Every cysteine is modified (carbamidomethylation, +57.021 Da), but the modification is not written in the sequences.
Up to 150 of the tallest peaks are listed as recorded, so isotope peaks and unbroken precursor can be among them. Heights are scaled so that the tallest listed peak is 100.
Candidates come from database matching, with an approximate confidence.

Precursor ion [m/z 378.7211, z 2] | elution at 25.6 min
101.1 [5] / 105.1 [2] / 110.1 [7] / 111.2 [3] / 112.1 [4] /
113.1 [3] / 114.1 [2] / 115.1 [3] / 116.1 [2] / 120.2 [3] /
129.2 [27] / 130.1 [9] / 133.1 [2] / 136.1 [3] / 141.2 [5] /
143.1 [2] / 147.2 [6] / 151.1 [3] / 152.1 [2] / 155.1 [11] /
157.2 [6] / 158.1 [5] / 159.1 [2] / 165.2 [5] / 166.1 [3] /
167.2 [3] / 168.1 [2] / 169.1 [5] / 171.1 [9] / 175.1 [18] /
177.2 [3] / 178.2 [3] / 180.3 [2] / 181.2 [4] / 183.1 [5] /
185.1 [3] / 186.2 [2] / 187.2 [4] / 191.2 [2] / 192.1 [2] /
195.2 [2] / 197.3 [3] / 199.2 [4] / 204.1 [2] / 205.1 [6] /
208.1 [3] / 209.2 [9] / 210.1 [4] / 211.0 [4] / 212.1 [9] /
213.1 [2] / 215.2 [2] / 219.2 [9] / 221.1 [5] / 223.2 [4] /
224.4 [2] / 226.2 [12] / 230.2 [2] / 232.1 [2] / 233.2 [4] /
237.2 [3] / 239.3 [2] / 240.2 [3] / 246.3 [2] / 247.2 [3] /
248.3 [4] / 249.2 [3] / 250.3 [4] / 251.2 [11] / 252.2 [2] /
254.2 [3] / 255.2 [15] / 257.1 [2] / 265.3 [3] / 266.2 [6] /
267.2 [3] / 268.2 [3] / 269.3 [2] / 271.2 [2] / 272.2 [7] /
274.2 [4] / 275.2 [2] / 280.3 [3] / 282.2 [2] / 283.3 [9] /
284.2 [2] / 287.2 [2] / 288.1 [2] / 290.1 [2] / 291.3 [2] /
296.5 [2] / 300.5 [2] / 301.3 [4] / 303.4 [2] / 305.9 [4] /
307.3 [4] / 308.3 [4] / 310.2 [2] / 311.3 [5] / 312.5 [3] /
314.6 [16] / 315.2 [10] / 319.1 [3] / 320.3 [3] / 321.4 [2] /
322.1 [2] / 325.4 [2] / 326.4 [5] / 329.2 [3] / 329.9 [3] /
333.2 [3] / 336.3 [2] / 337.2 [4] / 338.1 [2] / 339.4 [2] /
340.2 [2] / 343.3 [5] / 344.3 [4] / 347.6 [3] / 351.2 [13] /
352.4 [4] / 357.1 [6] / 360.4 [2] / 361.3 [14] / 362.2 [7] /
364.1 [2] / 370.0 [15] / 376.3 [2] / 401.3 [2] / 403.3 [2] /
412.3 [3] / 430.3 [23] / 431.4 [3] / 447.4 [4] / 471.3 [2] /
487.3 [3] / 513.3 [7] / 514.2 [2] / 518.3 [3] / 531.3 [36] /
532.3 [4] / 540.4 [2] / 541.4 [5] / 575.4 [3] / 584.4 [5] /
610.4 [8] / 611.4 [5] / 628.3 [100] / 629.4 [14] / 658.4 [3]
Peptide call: KPTSAPR
Certainty: 99%
Molecular formula: C32H57N11O10
Monoisotopic mass: 755.4290 Da
Mass error: -1.8 ppm
Bond coverage: 6 of 6
Measured neutral mass: 755.428 Da
Order not fixed by the main ion series: none
Interpreted peaks: y_1 = 175.1; b_2-H2O = 208.1; b_2-NH3 = 209.2; b_2 = 226.2; y_2-NH3 = 255.2; y_2 = 272.2; y_3 = 343.3; p-H2O²⁺ = 370.0; y_4 = 430.3; y_4 isotope = 431.4; y_5-H2O = 513.3; y_5 = 531.3; y_5 isotope = 532.3; y_6-H2O = 610.4; y_6 = 628.3; y_6 isotope = 629.4

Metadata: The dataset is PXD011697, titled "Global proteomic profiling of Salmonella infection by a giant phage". Species: Salmonella phage SPN3US. Sample details: material: cells; medium: M9CA medium with glucose. The proteins underwent trypsin digestion. Mass spectrometer: Orbitrap Fusion Lumos. Fragment m/z values are accurate only to about 0.5.